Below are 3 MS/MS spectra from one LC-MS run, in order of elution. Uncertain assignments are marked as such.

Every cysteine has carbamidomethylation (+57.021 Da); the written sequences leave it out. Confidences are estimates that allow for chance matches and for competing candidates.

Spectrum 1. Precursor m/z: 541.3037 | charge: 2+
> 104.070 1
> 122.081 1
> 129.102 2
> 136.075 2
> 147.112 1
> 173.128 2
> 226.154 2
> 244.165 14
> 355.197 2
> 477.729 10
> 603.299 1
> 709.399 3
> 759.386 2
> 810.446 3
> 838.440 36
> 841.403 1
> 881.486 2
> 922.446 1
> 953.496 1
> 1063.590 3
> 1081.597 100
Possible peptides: {"SLAERPSPPK": 0.85, "none of these": 0.15}
Modified residues: none; Precursor error: +0.1 ppm; Share of listed intensity explained: 85%; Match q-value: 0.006; Residues the ladder does not order: S1-L2, E4-P8
Ions assigned:
* 129.102 = y(1)-H2O
* 147.112 = y(1)
* 173.128 = a(2)
* 226.154 = y(2)-H2O
* 244.165 = y(2)
* 810.446 = y(7)
* 838.440 = b(8)
* 881.486 = y(8)
* 1081.597 = p

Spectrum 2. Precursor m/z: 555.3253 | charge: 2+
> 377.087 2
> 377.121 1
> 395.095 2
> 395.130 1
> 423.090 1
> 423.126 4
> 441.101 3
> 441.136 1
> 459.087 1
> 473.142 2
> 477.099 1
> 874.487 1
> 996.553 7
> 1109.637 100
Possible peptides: unassigned

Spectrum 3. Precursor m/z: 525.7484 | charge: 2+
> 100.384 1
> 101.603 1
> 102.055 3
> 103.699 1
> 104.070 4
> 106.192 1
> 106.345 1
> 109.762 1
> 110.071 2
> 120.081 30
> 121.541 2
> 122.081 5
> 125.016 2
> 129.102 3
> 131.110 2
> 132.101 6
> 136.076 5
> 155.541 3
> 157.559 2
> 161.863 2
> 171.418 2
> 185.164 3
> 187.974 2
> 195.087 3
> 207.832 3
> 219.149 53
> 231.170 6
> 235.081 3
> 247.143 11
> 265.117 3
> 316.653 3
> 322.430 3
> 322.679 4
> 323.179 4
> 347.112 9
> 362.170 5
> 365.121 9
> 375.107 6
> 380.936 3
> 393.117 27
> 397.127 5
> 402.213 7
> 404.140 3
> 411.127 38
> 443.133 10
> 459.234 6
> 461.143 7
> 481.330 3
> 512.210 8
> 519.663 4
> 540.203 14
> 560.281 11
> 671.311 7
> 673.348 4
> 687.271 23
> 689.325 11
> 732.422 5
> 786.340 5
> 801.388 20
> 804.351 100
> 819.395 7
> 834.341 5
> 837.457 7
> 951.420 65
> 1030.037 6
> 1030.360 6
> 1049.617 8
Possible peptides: {"VFDETGHFV": 0.99}
Modified residues: none; Precursor error: +0.4 ppm; Share of listed intensity explained: 50%; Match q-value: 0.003; Residues the ladder does not order: F8-V9
Ions assigned:
* 102.055 = E immonium
* 110.071 = H immonium
* 120.081 = F immonium
* 195.087 = int(GH)
* 219.149 = a(2)
* 247.143 = b(2)
* 362.170 = b(3)
* 402.213 = y(3)
* 459.234 = y(4)
* 560.281 = y(5)
* 671.311 = y(6)-H2O
* 689.325 = y(6)
* 786.340 = b(7)
* 804.351 = y(7)
* 951.420 = y(8)

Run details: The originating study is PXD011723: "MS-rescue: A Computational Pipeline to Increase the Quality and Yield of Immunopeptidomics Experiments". Organism of origin: Homo sapiens. Immunopeptidomics of the Jurkat T-cell leukemia line, in which HLA class I peptides were isolated after cell lysis with different detergents at concentrations above or below their critical micelle concentration. The data serve to test a computational pipeline that refines peptide-spectrum assignment using the HLA allele binding specificities of the cell line. Experimental condition: strain: Jurkat; material: cells; health: T-cell acute lymphoblastic leukemia; treatment: lysis with sodium deoxycholate; dose: 0.25% (w/v); extract: HLA class I immunoprecipitation (W6/32); fraction: pooled odd fractions. Take into account that no protease digestion was applied to these peptides. The experiment used Orbitrap Fusion Lumos as its mass spectrometer.